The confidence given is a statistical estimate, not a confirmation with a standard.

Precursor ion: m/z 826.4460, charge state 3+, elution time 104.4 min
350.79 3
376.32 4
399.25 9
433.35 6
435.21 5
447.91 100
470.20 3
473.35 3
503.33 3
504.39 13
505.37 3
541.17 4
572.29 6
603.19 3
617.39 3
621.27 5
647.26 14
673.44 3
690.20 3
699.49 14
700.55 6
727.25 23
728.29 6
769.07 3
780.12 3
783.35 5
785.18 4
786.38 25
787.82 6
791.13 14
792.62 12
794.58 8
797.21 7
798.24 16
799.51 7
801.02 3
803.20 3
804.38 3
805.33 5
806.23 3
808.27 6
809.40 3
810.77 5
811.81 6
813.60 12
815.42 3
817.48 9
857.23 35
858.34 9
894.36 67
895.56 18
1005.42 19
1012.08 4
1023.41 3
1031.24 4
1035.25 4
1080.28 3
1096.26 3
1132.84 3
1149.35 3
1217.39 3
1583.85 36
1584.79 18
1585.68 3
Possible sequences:
1. [+229.1629]-DGAVTLAPAADDAGEPPPVAGK[+229.1629] (confident)
PTMs: a TMT 6/10/11-plex tag on the N-terminus and a TMT 6/10/11-plex tag on K22 | Calculated mass: 2476.3215 Da | Intensity explained: 65% | Protein's organism: Homo sapiens
Fragment annotation: 447.91 y(7)^2 | 894.36 y(7) | 1583.85 b(15) | 857.23 b(7) | 786.38 b(6) | 727.25 y(13)^2 | 1005.42 y(8)-18 | 1584.79 b(15) isotope | 699.49 b(13)^2 | 504.39 y(3) | 792.62 b(15)^2 | 858.34 b(7) isotope | 399.25 y(6)^2 | 433.35 y(2) | 572.29 b(4) | 783.35 b(15)-18^2 | 810.77 y(15)^2 | 376.32 y(1) | 603.19 y(4) | 350.79 y(5)^2 | 473.35 b(3) | 673.44 b(5) | 505.37 y(3) isotope

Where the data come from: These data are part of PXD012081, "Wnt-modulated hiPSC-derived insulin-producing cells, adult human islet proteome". Sample source (organism): Homo sapiens. Sample details: run type: fraction series; material: hiPSC-derived pancreatic endocrine cells and adult pancreatic islets (mixed in TMT pool); extract: basic pH reversed-phase peptide fraction. The digestion used trypsin. Tandem mass spectra were obtained on Orbitrap Fusion by means of CID fragmentation. MS2 resolution: low (0.5 m/z tolerance).